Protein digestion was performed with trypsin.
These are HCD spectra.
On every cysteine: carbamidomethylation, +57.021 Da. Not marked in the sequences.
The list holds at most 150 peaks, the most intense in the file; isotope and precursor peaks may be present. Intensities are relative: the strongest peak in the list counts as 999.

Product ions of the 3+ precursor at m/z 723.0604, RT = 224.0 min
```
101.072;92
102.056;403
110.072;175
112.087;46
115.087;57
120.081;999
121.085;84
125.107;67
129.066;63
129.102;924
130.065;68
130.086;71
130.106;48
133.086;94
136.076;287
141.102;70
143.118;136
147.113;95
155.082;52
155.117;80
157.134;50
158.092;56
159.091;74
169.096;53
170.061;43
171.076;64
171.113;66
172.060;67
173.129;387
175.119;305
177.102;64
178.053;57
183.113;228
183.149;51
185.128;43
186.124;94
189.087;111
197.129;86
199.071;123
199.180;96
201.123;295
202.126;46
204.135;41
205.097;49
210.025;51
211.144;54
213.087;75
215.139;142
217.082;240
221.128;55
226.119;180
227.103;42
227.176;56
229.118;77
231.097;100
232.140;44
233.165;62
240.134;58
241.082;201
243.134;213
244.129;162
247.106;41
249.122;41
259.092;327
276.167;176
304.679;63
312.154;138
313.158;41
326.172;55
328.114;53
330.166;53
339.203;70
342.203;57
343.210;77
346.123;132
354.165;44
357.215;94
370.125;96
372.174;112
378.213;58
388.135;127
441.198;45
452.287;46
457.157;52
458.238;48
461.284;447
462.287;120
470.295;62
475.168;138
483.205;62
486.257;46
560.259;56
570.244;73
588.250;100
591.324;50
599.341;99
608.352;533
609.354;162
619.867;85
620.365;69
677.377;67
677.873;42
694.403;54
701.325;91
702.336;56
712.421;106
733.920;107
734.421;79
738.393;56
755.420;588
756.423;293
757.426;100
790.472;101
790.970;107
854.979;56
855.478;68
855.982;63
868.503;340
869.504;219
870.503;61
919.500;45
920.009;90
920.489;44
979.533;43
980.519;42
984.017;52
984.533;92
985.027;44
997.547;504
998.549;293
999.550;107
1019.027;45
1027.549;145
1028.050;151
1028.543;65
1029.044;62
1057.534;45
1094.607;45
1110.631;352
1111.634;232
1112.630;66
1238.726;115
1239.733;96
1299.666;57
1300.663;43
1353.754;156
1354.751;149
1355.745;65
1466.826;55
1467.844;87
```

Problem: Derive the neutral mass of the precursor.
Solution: 2166.159 Da, i.e. (m/z − 1.00728) × 3.

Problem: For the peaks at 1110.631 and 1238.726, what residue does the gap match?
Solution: The spacing comes out at 128.095. That corresponds to lysine (K), residue mass 128.095.

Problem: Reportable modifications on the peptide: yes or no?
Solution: The answer is no.

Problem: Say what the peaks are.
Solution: imm. E (102.06); imm. R-NH3 (112.09); imm. F (120.08); imm. F iso1 (121.09); y1-NH3 (158.09); a2 (173.13); y1 (175.12); int. FG-CO (177.10); b2-H2O (183.11); int. GK (186.12); int. SE-CO (189.09); int. SE-H2O (199.07); int. LL-CO (199.18); b2 (201.12); b2 iso1 (202.13); int. FG (205.10); int. EL-CO (215.14); int. SE (217.08); int. LL (227.18); int. LD (229.12); int. EE-CO (231.10); int. EE-H2O (241.08); int. EL (243.13); int. DK (244.13); int. EE (259.09); y2 (276.17); y5^2 (304.68); b3-H2O (312.15); b3-H2O iso1 (313.16); int. SEE-H2O (328.11); b3 (330.17); int. LLD (342.20); int. SEE (346.12); int. EEL-H2O (354.17); int. LDK (357.22); int. EEE-H2O (370.13); int. EEL (372.17); y6^2 (378.21); int. EEE (388.14); b4-H2O (441.20); y4 (461.28); y4 iso1 (462.29); int. LLDK (470.30); int. SEEE (475.17); int. DKLE (486.26); a5 (560.26); b5-H2O (570.24); b5 (588.25); y5-NH3 (591.32); y5 (608.35); y5 iso1 (609.35); y10^2 (619.87); y10^2 iso1 (620.37); y11^2 (677.38); y11^2 iso1 (677.87); y12^2 (733.92); y12^2 iso1 (734.42); y6-NH3 (738.39); y6 (755.42); y6 iso1 (756.42); y6 iso2 (757.43); y14^2 (854.98); y14^2 iso1 (855.48); y14^2 iso2 (855.98); y7 (868.50); y7 iso1 (869.50); y7 iso2 (870.50); y15^2 (919.50); y15^2 iso1 (920.01); y8-H2O (979.53); y8-NH3 (980.52); y8 (997.55); y8 iso1 (998.55); y8 iso2 (999.55); y17-NH3^2 (1019.03); y17^2 (1027.55); y17^2 iso1 (1028.05); y17^2 iso2 (1028.54); y17^2 iso3 (1029.04); b9 (1057.53); y9 (1110.63); y9 iso1 (1111.63); y9 iso2 (1112.63); y10 (1238.73); y10 iso1 (1239.73); b11 (1299.67); b11 iso1 (1300.66); y11 (1353.75); y11 iso1 (1354.75); y11 iso2 (1355.75); y12 (1466.83)

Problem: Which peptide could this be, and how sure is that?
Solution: LSEEELLDKLEIFFGKTR
How sure: 99%

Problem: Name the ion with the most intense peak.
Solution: Peak m/z 120.081 -> imm. F: the immonium ion of phenylalanine.